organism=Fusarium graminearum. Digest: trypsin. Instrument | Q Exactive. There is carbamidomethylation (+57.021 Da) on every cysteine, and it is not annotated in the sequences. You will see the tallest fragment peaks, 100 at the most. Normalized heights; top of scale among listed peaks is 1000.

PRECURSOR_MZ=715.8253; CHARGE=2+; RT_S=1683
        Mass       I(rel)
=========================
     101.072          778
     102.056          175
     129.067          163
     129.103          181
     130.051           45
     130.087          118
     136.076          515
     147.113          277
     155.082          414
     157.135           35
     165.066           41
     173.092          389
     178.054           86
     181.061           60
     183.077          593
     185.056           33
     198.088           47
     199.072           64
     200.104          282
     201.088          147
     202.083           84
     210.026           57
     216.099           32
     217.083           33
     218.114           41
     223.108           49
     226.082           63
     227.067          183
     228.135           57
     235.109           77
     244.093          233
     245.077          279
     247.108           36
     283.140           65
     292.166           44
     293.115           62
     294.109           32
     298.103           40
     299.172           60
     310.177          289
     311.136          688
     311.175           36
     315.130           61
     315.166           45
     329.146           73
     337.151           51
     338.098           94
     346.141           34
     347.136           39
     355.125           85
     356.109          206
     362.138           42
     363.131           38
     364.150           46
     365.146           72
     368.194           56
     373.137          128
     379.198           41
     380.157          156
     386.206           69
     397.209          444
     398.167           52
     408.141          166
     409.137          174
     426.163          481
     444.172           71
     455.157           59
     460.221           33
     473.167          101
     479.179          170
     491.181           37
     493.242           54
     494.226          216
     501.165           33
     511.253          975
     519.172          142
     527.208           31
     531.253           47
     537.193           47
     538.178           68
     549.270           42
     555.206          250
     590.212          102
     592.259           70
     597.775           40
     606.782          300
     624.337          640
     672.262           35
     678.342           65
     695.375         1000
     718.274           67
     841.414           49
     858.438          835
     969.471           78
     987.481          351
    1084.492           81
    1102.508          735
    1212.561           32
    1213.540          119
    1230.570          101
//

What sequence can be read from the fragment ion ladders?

The precursor ion (m/z 715.8253, charge 2+) has a neutral mass of 1429.636 Da.

y ladder (C-terminus first), start = water + proton (19.018):
y1 147.113: +128.095 = K
y2 310.177: +163.064 = Y
y3 397.209: +87.032 = S
y4 511.253: +114.044 = N
y5 624.337: +113.084 = L/I
y6 695.375: +71.038 = A
y7 858.438: +163.063 = Y
y8 987.481: +129.043 = E
y9 1102.508: +115.027 = D
y10 1230.570: +128.062 = Q
MH+ minus the last y ion: 200.07 = tentatively A + E, order unknown

The b series is read from the N-terminus and starts from a proton (1.007):
b2 201.088: +200.081 = tentatively A + E, order unknown
b3 329.146: +128.058 = Q
b4 444.172: +115.026 = D

Result: <200.081>QDEYALNSYK, incomplete where a mass is shown. Any L could be I.

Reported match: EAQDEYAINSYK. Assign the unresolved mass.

EA accounts for the 200.081 gap (calc. 200.080).
Its calculated mass is 1429.636 Da, and the precursor gives 1429.636.

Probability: 99%
Assignments: 101.072: Imm-Q | 102.056: a1+ | 129.103: y1-H2O+ | 130.087: y1-NH3+ | 136.076: Imm-Y | 147.113: y1+ | 173.092: a2+ | 183.077: b2-H2O+ | 200.104: internal AQ | 201.088: b2+ | 202.083: internal NS | 216.099: internal QD-CO | 217.083: internal DE-CO | 227.067: internal DE-H2O | 228.135: internal IN | 235.109: internal YA | 244.093: internal QD | 245.077: internal DE | 292.166: y2-H2O+ | 293.115: internal EY | 299.172: internal AIN | 310.177: y2+ | 311.136: b3-H2O+ | 315.130: internal AQD | 315.166: internal INS | 329.146: b3+ | 346.141: internal EYA-H2O | 347.136: internal NSY-H2O | 355.125: internal QDE-H2O | 364.150: internal EYA | 365.146: internal NSY | 373.137: internal QDE | 379.198: y3-H2O+ | 386.206: internal AINS | 397.209: y3+ | 408.141: internal DEY | 426.163: b4-H2O+ | 444.172: b4+ | 479.179: internal DEYA | 493.242: y4-H2O+ | 494.226: y4-NH3+ | 511.253: y4+ | 555.206: b5-H2O+ | 606.782: y10-H2O++ | 624.337: y5+ | 678.342: y6-NH3+ | 695.375: y6+ | 718.274: b6-H2O+ | 841.414: y7-NH3+ | 858.438: y7+ | 969.471: y8-H2O+ | 987.481: y8+ | 1084.492: y9-H2O+ | 1102.508: y9+ | 1212.561: y10-H2O+ | 1213.540: y10-NH3+ | 1230.570: y10+